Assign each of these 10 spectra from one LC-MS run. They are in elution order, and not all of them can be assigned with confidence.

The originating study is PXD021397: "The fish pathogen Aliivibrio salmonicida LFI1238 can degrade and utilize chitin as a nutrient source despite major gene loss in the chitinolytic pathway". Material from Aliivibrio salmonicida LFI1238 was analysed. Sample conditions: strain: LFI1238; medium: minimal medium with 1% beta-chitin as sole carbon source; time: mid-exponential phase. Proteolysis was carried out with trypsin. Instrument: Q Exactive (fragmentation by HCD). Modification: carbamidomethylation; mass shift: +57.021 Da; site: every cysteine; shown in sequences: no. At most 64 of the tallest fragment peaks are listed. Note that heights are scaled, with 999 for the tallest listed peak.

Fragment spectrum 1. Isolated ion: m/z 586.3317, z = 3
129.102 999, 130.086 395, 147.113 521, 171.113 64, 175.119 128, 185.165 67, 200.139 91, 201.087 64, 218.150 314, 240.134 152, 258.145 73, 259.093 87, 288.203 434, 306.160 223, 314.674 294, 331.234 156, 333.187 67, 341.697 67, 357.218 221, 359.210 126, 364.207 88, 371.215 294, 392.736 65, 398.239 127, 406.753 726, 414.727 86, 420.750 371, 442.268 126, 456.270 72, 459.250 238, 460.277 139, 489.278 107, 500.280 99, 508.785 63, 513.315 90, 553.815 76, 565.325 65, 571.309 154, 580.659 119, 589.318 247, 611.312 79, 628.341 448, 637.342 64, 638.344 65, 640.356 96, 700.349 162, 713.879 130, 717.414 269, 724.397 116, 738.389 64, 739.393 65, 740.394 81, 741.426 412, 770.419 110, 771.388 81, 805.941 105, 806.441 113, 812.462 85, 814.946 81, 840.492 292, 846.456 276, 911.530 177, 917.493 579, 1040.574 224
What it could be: unknown

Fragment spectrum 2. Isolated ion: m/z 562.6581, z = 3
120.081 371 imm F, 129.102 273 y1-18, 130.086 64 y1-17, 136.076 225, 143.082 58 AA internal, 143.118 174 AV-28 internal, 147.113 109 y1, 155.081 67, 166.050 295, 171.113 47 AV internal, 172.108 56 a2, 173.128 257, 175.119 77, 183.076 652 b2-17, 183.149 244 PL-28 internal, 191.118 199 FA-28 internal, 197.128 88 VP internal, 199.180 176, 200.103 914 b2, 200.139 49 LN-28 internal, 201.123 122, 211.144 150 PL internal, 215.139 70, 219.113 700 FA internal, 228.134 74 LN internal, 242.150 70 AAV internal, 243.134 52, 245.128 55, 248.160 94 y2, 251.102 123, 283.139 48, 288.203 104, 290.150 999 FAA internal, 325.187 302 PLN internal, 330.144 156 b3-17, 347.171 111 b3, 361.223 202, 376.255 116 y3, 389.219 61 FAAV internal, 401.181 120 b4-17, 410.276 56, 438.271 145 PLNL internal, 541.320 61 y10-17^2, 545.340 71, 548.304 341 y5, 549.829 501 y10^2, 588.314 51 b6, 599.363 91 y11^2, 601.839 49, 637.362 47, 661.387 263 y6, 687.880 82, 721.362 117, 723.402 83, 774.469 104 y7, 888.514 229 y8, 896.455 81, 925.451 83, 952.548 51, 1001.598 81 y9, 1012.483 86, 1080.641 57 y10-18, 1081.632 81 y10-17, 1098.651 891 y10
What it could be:
  AQFAAVPLNLLGDKTK	99%

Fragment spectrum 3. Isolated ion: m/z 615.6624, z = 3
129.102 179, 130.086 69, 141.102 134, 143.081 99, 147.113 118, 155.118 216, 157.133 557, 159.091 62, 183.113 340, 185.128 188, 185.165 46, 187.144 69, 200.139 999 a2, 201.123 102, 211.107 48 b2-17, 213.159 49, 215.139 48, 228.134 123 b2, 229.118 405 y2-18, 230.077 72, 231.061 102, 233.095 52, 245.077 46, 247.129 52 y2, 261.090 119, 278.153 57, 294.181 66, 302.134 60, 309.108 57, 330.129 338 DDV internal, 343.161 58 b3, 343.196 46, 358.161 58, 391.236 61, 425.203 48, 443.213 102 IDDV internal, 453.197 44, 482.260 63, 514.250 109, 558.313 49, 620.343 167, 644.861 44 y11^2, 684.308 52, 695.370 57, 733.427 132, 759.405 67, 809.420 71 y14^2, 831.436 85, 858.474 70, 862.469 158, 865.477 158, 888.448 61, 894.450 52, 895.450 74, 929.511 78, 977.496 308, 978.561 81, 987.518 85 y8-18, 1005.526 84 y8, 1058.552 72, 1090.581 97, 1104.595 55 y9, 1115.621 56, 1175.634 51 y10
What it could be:
  NIDDVLAVKEKELMEV	90%

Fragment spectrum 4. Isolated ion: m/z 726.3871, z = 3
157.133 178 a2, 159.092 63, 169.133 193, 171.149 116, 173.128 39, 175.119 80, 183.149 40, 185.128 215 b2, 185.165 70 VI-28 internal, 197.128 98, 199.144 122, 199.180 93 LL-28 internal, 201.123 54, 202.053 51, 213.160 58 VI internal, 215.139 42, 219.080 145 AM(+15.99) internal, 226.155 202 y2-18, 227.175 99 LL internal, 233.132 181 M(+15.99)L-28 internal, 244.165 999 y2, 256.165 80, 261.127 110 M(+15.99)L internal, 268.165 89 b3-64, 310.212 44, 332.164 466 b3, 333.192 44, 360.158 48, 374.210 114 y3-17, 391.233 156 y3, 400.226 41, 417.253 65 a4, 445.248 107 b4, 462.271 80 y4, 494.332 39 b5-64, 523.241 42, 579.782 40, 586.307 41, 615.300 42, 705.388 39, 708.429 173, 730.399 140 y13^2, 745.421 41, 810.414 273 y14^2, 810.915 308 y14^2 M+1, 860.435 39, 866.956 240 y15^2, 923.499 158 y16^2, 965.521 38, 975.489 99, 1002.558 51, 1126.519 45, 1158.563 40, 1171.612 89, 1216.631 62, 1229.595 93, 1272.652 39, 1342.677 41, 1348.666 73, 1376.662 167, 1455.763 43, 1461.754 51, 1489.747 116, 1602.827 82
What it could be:
  LAM(+15.99)LLCGTENIRDVIAFPK	99%

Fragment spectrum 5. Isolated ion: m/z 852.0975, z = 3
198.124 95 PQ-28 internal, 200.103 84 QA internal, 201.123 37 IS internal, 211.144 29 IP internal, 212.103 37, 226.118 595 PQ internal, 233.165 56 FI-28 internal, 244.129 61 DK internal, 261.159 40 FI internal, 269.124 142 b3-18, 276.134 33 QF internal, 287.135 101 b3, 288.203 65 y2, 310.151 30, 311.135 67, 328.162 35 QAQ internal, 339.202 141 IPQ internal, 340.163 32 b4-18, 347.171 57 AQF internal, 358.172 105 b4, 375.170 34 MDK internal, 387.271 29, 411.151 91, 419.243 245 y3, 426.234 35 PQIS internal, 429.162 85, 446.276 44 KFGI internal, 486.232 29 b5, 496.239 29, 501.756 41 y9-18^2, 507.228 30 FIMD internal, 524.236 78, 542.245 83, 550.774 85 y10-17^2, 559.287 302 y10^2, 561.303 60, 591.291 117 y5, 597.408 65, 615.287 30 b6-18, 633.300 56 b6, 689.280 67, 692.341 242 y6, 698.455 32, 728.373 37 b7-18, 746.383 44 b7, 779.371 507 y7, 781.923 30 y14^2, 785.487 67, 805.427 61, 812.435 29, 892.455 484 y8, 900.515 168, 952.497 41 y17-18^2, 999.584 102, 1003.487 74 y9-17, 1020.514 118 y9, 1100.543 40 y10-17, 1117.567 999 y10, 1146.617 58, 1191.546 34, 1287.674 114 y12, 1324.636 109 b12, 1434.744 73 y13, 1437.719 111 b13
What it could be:
  GTQAQFIMDKFGIPQISTGDMLR	99%

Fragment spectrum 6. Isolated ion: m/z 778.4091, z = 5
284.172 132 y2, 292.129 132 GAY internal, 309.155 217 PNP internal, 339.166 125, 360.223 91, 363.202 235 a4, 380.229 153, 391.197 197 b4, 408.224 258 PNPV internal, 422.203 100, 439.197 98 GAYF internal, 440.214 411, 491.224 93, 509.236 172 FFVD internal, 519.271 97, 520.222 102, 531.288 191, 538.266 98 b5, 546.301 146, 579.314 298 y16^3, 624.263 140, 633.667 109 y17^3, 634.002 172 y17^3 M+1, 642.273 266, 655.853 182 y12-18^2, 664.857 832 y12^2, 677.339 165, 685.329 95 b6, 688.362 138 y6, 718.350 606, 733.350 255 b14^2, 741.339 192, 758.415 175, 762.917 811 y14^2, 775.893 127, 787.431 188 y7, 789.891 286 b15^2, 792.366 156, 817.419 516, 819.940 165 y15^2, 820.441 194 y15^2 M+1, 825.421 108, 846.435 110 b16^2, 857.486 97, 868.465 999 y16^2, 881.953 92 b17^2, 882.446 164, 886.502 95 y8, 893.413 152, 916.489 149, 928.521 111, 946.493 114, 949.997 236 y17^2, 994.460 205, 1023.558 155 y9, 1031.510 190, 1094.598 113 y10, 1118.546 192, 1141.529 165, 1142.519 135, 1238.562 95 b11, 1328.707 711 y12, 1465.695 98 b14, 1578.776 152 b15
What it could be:
  VGAYFFVDMAHVAGLIAAGVYPNPVPHAHVVTTTTHK	99%
Likely also present: VVIFSAGTGNPFFTTDSAACLR (3+, m/z 777.72): 519.27 y4 | 677.34 y6 | 792.37 y7 | 893.41 y8 | 946.49 b10 | 994.46 y9 | 1141.53 y10

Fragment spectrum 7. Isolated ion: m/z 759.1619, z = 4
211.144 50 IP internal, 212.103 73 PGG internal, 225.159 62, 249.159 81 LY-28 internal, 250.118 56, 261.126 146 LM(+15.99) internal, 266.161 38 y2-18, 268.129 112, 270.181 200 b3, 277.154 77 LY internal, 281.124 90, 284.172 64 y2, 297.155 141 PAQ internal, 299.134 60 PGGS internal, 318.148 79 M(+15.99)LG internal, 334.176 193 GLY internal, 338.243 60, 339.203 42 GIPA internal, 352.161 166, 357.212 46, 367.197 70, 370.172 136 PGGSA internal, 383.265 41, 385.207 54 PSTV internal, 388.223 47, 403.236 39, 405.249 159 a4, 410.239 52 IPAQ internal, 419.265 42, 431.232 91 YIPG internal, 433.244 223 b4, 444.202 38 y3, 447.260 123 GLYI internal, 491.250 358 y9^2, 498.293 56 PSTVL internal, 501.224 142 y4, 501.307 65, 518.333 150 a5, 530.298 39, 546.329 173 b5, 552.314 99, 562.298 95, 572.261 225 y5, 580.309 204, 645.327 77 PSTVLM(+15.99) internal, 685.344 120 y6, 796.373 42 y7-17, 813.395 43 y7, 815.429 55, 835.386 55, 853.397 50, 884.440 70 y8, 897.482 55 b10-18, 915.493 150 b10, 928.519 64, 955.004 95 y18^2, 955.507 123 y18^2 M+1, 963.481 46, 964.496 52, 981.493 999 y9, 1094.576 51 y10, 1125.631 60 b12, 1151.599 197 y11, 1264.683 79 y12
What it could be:
  VGLYIPGGSAPLPSTVLM(+15.99)LGIPAQIAGCHK	99%

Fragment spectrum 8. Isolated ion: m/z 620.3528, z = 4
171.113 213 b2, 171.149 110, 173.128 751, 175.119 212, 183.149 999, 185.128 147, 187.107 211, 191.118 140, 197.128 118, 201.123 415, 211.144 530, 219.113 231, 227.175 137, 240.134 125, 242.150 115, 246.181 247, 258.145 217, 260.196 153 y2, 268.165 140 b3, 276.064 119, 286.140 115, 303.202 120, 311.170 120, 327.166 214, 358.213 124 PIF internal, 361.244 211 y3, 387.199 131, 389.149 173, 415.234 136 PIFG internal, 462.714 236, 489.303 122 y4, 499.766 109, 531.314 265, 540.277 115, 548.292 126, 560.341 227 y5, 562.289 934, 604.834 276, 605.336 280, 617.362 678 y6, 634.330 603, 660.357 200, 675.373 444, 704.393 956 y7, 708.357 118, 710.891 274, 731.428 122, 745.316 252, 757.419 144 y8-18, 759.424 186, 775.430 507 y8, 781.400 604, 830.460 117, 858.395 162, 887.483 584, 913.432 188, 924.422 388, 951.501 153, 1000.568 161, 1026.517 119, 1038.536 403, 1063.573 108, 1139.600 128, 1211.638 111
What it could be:
  GLPIFGICLGHQILALASGAQTIK	90%
Likely also present: CDLIADGIIGAVEEVGVK (3+, m/z 619.99): 246.18 y2 | 276.06 b2 | 303.20 y3 | 389.15 b3 | 531.31 y5 | 660.36 y6 | 745.32 b7 | 759.42 y7 | 830.46 y8 | 887.48 y9 | 1000.57 y10

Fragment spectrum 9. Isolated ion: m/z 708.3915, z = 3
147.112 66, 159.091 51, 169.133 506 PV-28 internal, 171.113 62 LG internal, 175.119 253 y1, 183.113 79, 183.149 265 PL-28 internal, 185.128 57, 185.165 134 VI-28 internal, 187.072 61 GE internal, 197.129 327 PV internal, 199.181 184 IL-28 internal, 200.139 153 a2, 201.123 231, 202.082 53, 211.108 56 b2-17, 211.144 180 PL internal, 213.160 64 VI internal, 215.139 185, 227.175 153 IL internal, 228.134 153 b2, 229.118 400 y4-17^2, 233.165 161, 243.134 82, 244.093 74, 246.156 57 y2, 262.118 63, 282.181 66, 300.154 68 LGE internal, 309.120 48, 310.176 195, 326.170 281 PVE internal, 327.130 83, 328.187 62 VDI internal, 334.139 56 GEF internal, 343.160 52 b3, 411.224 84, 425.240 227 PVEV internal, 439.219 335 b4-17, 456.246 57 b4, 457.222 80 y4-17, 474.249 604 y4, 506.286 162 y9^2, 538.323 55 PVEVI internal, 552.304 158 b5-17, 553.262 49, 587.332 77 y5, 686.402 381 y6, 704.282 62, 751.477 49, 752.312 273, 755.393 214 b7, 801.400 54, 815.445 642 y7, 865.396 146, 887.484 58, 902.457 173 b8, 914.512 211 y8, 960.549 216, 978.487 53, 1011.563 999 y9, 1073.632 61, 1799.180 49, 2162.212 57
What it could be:
  QVDILGEFPLPVEVIPMAR	99%

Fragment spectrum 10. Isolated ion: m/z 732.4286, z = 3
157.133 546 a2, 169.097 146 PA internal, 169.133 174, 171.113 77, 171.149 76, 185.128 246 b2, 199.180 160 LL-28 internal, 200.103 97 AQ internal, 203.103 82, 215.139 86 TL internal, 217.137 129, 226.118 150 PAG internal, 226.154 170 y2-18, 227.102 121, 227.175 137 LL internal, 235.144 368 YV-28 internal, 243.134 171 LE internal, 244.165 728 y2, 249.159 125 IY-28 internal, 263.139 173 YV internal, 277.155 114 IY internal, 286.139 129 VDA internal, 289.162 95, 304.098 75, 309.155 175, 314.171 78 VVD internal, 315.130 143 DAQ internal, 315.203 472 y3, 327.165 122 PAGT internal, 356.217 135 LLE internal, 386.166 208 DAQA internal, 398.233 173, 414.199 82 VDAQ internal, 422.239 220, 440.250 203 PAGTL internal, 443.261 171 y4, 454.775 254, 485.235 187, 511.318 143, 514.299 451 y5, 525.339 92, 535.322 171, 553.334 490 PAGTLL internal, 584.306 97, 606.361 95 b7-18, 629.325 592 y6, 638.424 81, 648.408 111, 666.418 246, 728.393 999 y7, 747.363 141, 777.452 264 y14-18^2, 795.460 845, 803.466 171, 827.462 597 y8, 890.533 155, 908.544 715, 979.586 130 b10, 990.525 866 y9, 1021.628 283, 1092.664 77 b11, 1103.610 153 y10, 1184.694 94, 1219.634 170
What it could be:
  ALPAGTLLLELIYVVDAQAPK	99%